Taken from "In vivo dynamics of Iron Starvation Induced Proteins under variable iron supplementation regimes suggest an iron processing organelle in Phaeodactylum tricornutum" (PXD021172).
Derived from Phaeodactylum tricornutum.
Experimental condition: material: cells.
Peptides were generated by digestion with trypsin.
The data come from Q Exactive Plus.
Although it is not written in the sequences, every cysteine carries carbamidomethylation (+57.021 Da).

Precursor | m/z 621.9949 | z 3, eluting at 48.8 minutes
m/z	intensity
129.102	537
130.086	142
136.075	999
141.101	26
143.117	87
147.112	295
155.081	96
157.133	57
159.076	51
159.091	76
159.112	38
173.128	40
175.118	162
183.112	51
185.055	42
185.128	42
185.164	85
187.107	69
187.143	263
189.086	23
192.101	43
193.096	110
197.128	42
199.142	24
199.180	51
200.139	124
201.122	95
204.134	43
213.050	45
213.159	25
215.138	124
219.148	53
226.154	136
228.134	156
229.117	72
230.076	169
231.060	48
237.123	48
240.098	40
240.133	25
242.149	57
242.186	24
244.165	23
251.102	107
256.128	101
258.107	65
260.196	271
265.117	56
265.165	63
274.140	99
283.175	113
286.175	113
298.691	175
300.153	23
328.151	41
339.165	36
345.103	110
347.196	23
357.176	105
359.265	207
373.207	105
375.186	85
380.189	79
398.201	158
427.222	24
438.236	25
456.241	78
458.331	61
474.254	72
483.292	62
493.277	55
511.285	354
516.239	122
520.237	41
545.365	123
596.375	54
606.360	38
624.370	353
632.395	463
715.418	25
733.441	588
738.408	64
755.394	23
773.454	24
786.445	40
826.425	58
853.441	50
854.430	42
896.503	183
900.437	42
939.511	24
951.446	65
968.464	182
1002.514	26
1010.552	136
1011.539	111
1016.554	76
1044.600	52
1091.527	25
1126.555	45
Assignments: 147.112 -> y(1), 260.196 -> y(2), 359.265 -> y(3), 458.331 -> y(4), 545.365 -> y(5), 632.395 -> y(6), 733.441 -> y(7), 896.503 -> y(8), 1011.539 -> y(9), 1126.555 -> y(10), 155.081 -> b(2), 283.175 -> b(3), 398.201 -> b(4), 511.285 -> b(5), 624.370 -> b(6), 738.408 -> b(7), 853.441 -> b(8), 427.222 -> b(8)++, 968.464 -> b(9), 129.102 -> y(1)-H2O, 130.086 -> y(1)-NH3, 242.186 -> y(2)-H2O, 265.165 -> b(3)-H2O, 380.189 -> b(4)-H2O, 493.277 -> b(5)-H2O, 606.360 -> b(6)-H2O, 951.446 -> b(9)-NH3, 483.292 -> a(5), 596.375 -> a(6), 159.112 -> internal SV-CO, 185.164 -> internal VL-CO, 187.107 -> internal SV, 189.086 -> internal TS, 199.142 -> internal VV, 200.139 -> internal LN-CO, 201.122 -> internal DL-CO, 213.159 -> internal VL, 226.154 -> internal PK, 228.134 -> internal LN, 229.117 -> internal DL, 230.076 -> internal ND, 231.060 -> internal DD, 237.123 -> internal YT-CO, 256.128 -> internal SSV-H2O, 265.117 -> internal YT, 274.140 -> internal SSV, 286.175 -> internal SVV, 345.103 -> internal NDD, 373.207 -> internal SSVV, 375.186 -> internal TSSV, 456.241 -> internal DLLN, 136.075 -> Y immonium
Best candidate: GPKDLLNDDYTSSVVLK (99%)
Precursor error: +0.2 ppm | Matched intensity: 72% | Protein match: Uncharacterized protein (PHATRDRAFT_50236, B7GDE6) | Location: 11-27 | Species: Phaeodactylum tricornutum | Precursor neutral mass: 1862.963 Da